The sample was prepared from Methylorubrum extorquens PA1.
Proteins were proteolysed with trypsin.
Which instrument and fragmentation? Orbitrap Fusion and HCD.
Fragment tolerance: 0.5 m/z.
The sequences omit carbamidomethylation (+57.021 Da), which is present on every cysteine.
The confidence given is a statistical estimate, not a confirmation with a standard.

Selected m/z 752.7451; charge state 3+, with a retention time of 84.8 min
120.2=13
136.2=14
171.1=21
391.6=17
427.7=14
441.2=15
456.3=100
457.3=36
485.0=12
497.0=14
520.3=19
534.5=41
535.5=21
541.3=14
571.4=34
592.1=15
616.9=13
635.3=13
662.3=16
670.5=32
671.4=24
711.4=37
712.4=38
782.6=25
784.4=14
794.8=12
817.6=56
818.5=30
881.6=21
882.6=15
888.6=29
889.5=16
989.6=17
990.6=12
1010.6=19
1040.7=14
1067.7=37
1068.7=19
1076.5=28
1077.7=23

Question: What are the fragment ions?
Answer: 456.3 -> y4, 571.4 -> y5, 670.5 -> y6, 817.6 -> y7, 888.6 -> y8, 989.6 -> y9, 1076.5 -> y10, 711.4 -> b6, 782.6 -> b7, 881.6 -> b8, 441.2 -> b8 2+, 1010.6 -> b9, 1067.7 -> b10, 534.5 -> b10 2+, 120.2 -> imm(F), 457.3 -> y4 iso1, 818.5 -> y7 iso1, 882.6 -> b8 iso1, 889.5 -> y8 iso1, 990.6 -> y9 iso1, 1068.7 -> b10 iso1, 1077.7 -> y10 iso1

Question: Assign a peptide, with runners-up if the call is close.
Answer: ACRPLIAVEGLSTAFVDPALR, 0.99

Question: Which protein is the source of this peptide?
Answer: Hydroxysqualene dehydroxylase HpnE (hpnE, A0AAX3WMP7), residues 198 to 218; the same sequence is also encoded elsewhere (other genes: 1).

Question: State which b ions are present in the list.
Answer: b6, b7, b8, b9 and b10.

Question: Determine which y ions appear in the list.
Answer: y4, y5, y6, y7, y8, y9 and y10.